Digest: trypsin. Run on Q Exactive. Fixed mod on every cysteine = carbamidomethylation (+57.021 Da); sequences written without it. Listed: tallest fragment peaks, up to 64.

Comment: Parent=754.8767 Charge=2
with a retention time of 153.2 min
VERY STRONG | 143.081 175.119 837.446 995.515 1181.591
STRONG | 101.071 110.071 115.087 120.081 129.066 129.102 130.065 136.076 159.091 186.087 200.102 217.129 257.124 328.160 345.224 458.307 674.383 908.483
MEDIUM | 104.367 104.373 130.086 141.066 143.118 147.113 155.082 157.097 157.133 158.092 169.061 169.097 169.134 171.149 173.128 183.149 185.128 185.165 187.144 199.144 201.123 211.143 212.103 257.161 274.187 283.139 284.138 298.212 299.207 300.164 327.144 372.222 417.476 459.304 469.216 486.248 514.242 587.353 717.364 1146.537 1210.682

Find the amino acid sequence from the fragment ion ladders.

Precursor m/z 754.8767, charge 2+, neutral mass 1507.739 Da.

y series, C-terminal end first, starting from the mass of water plus a proton (19.018):
y1 175.119: +156.101 = R
y2 274.187: +99.068 = V
y3 345.224: +71.037 = A
y4 458.307: +113.083 = L/I
y5 587.353: +129.046 = E
y6 674.383: +87.030 = S
y7 837.446: +163.063 = Y
y8 908.483: +71.037 = A
y9 995.515: +87.032 = S
y10 1181.591: +186.076 = W
Delta (MH+ - last y): 327.16 = a gap, left open

b ladder as read from the N-terminus, with a proton (1.007) as the base:
b2 143.081: +142.074 = possibly A + A
b3 200.102: +57.021 = G
b4 328.160: +128.058 = Q
b5 514.242: +186.082 = W

Partial sequence: [142.074 Da]GQWSAYSELAVR. L = Leu or Ile.

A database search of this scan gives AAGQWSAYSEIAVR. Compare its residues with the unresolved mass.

142.074: AA, 142.074 by calculation
Total: 1507.742 Da calculated, 1507.739 Da from the precursor.

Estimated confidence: almost certain
Identified fragments: 175.119 [y1 +R], 274.187 [y2 +V], 345.224 [y3 +A], 458.307 [y4 +I], 587.353 [y5 +E], 674.383 [y6 +S], 837.446 [y7 +Y], 908.483 [y8 +A], 995.515 [y9 +S], 1181.591 [y10 +W], 143.081 [b2 +AA], 200.102 [b3 +G], 328.160 [b4 +Q], 514.242 [b5 +W], 158.092 [y1-NH3], 257.161 [y2-NH3], 115.087 [a2], 300.164 [a4], 486.248 [a5], 129.066 [int AG], 157.133 [int IA-CO], 185.128 [int IA], 186.087 [int GQ], 257.124 [int AGQ], 101.071 [Q immonium], 136.076 [Y immonium], 159.091 [W immonium]